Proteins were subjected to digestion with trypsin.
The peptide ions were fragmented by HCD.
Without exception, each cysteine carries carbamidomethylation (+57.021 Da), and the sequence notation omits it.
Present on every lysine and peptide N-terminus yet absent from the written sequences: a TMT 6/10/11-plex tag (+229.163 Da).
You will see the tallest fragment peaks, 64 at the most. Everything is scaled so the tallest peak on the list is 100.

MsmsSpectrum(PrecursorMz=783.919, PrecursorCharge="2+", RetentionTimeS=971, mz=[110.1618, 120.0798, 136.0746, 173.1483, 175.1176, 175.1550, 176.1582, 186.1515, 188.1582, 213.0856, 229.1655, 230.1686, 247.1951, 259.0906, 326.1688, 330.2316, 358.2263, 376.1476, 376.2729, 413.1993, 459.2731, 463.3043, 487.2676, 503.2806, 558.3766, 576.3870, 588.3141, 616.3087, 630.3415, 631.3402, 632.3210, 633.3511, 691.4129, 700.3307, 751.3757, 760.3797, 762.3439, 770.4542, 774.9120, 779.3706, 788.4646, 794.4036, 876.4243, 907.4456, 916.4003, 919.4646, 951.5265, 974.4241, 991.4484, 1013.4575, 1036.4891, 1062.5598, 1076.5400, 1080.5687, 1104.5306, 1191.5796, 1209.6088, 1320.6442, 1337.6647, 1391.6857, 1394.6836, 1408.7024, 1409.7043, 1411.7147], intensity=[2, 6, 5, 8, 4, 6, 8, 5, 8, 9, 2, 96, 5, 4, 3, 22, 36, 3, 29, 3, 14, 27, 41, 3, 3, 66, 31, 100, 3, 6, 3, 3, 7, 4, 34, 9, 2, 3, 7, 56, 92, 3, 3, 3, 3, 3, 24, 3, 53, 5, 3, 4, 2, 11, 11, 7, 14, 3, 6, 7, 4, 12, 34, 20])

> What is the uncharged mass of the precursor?
Neutral mass = 2 × (m/z − 1.00728) = 1565.823 Da.

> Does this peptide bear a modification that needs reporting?
No reportable modification.

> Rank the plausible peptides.
QEEYPDLSK
Probability: 99%

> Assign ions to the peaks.
136.0746 is imm. Y, 213.0856 is int PD, 230.1686 is intact tag, 259.0906 is int EE, 326.1688 is int PDL, 330.2316 is a1, 358.2263 is b1, 376.1476 is int YPD, 376.2729 is y1, 413.1993 is int PDLS, 459.2731 is a2, 463.3043 is y2, 487.2676 is b2, 558.3766 is y3-H2O, 576.3870 is y3, 588.3141 is a3, 616.3087 is b3, 691.4129 is y4, 751.3757 is a4, 762.3439 is b4-NH3, 770.4542 is y5-H2O, 774.9120 is prec-H2O^2, 779.3706 is b4, 788.4646 is y5, 876.4243 is b5, 951.5265 is y6, 974.4241 is b6-NH3, 991.4484 is b6, 1062.5598 is y7-H2O, 1076.5400 is a7, 1080.5687 is y7, 1104.5306 is b7, 1209.6088 is y8

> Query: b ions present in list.
b1, b2, b3, b4, b5, b6 and b7.

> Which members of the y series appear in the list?
y1, y2, y3, y4, y5, y6, y7 and y8.

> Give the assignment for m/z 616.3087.
m/z 616.3087 is due to b3, that is, the first 3 residues (QEE), charge 1+.